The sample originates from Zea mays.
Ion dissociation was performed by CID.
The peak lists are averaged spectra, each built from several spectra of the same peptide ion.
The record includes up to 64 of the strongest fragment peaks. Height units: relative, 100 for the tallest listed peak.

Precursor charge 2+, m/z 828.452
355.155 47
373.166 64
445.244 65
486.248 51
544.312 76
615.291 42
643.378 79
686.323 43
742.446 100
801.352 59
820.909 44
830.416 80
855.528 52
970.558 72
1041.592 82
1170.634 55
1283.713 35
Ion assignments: y5 at 445.244 | y6 at 544.312 | y7 at 643.378 | y8 at 742.446 | y9 at 855.528 | y10 at 970.558 | y11 at 1041.592 | y12 at 1170.634 | y13 at 1283.713 | b4 at 373.166 | b5 at 486.248 | b6 at 615.291 | b7 at 686.323 | b8 at 801.352 | b4-H2O at 355.155
Match: DGTVLEADIVVVGVGGR
Assignment confidence: almost certain
Elemental formula: C71H122N20O25
Intensity explained: 88%
Order taken from the database: D1-V4, G13-R17